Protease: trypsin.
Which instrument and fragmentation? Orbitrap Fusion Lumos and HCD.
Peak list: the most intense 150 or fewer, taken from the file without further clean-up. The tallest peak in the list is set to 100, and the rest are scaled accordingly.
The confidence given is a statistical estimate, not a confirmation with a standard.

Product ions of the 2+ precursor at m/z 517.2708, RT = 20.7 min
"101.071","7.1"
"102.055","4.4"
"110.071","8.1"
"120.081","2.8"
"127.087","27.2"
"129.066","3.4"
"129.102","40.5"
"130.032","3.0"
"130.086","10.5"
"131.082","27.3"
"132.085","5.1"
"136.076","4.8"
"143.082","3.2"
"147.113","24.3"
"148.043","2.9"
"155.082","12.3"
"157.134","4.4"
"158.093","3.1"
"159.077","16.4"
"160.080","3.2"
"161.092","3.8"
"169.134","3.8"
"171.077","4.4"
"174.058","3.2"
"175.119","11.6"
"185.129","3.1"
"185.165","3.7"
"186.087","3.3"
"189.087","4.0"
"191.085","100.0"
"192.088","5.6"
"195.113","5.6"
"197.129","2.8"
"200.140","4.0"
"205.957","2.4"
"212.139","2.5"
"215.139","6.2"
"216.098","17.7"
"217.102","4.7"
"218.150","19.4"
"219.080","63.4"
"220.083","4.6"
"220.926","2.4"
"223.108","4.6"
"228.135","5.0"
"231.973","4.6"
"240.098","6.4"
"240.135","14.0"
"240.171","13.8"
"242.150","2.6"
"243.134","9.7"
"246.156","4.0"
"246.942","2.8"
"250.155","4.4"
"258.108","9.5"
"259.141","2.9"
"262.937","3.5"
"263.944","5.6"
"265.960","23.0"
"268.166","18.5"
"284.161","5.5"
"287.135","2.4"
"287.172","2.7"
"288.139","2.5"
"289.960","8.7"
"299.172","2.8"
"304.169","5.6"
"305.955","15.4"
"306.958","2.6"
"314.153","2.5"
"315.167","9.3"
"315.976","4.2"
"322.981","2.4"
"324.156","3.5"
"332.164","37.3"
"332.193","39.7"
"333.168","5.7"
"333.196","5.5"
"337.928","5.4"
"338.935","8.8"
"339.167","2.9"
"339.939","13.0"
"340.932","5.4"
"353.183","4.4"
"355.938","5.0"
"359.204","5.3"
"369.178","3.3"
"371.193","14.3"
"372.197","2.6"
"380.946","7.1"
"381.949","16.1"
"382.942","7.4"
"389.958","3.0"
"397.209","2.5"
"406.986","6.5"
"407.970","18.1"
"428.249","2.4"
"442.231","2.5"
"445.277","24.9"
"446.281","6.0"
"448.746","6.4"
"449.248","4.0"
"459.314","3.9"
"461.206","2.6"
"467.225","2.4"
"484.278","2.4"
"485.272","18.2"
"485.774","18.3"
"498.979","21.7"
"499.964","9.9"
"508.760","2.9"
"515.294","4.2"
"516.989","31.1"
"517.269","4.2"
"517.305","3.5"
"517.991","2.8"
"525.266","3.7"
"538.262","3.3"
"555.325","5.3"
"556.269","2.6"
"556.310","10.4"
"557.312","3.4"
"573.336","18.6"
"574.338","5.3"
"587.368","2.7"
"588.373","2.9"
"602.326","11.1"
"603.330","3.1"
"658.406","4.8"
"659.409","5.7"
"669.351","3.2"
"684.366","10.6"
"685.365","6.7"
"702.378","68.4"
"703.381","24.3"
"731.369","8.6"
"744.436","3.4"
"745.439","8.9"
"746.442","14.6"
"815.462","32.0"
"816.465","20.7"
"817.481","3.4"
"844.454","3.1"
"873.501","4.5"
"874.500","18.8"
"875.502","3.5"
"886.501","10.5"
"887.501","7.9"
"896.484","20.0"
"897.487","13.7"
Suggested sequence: M(ox)AIEQINAK
Reliability: 0.99
Modifications: oxidation on M1 | Elemental formula: C43H76N12O15S | Monoisotopic mass: 1032.5274 Da | Mass error: -0.3 ppm | Share of listed intensity explained: 52% | Bonds covered: 8 of 8 | Stretches of unproven order: none
Fragment ions:
191.085	a2
702.378	y6
219.080	b2
129.102	y1-H2O
332.193	y3
332.164	b3
815.462	y7
445.277	y4
147.113	y1
703.381	y6 isotope
816.465	y7 isotope
218.150	y2
573.336	y5
268.166	b3-CH4SO
485.774	prec-CH4SO++ isotope
485.272	prec-CH4SO++
371.193	int(IEQ)
155.082	b2-CH4SO
684.366	y6-H2O
130.086	y1-NH3
886.501	y8
556.310	y5-NH3
315.167	y3-NH3
887.501	y8 isotope
101.071	immonium Q
685.365	y6-H2O isotope
446.281	y4 isotope
333.168	b3 isotope
192.088	a2 isotope
304.169	a3
333.196	y3 isotope
574.338	y5 isotope
220.083	b2 isotope
353.183	int(IEQ-H2O)
102.055	immonium E
517.269	prec++
200.140	y2-H2O
525.266	b5-CH4SO
557.312	y5-NH3 isotope
508.760	prec-NH3++
299.172	int(INA)
287.172	y5++
461.206	b4
372.197	int(IEQ) isotope
314.153	b3-H2O
397.209	b4-CH4SO
442.231	int(AIEQ)
484.278	int(IEQI)
428.249	y4-NH3